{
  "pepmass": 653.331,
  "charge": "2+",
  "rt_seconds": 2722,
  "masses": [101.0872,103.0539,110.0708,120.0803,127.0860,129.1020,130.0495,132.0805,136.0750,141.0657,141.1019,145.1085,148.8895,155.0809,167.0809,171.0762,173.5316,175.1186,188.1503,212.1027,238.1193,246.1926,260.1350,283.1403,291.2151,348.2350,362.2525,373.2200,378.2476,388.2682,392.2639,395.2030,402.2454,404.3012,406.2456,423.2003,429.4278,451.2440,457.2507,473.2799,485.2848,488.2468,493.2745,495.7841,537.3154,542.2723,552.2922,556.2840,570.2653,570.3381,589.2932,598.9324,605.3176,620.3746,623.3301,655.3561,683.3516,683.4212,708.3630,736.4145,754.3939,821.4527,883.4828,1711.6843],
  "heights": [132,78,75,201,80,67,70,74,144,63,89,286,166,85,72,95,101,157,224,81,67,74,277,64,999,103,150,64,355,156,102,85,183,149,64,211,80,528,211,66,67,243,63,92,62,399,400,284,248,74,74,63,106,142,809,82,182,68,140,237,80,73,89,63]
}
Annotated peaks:
- 291.2151: y1 +K(itraq4)
- 451.2440: y2 +C(cam)
- 552.2922: y3 +T
- 623.3301: y4 +A
- 736.4145: y5 +I
- 883.4828: y6 +F
- 260.1350: b1 +(itraq4)-D
- 423.2003: b2 +Y
- 570.2653: b3 +F
- 683.3516: b4 +I
- 754.3939: b5 +A
- 605.3176: y4-H2O
- 395.2030: a2
- 542.2723: a3
- 655.3561: a4
- 120.0803: Imm-F
- 136.0750: Imm-Y
- 145.1085: tag ion
Match: (itraq4)-DYFIATC(cam)K(itraq4) - 90%
PTMs: an iTRAQ 4-plex tag on the N-terminus, carbamidomethylation on C7 and an iTRAQ 4-plex tag on K8 | Elemental formula: C54[13C]6H92N12[15N]2O16S | Backbone bonds with an ion: 7 of 7 | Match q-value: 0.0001 | Protein match: Complement C1r subcomponent (C1R, P00736) | Precursor neutral mass: 1304.647 Da | Residues the ladder does not order: none

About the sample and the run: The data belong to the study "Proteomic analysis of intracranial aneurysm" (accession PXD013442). The specimen is from Homo sapiens. Conditions of this sample: material: brain vessel tissue; groups in itraq mix: control and three intracranial aneurysm subgroups (pooled). Protein digestion was performed with trypsin. MS/MS on LTQ Orbitrap, fragmentation by HCD.